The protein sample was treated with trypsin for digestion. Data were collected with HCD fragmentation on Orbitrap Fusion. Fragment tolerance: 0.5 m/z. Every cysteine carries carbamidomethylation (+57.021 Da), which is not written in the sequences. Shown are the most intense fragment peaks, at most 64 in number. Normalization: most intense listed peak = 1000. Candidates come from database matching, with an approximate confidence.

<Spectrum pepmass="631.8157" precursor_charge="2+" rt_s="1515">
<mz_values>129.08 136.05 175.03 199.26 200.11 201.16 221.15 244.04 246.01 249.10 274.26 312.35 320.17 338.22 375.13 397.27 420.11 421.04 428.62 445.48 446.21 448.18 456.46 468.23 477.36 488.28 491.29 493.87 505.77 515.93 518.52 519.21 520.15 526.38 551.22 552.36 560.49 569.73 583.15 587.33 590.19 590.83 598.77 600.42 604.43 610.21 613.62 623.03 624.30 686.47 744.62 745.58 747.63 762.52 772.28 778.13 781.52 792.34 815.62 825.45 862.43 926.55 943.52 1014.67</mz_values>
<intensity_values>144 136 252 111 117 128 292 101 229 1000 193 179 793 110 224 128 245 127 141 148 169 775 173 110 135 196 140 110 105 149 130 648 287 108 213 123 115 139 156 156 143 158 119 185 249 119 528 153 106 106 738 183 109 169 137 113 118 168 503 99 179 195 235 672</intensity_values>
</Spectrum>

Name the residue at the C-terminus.
Arginine (R)

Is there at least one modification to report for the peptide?
Yes. Mods: cyclisation to pyroglutamate on the N-terminus.

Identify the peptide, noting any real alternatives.
[Gln->pyro-Glu]-QHAQALANAEAR - 0.99

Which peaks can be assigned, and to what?
175.03: y1; 246.01: y2; 375.13: y3; 446.21: y4; 744.62: y7; 815.62: y8; 943.52: y9; 1014.67: y10; 249.10: b2; 320.17: b3; 448.18: b4; 519.21: b5; 221.15: a2; 420.11: a4; 491.29: a5; 623.03: parent-H2O++; 520.15: b5 M+1; 745.58: y7 M+1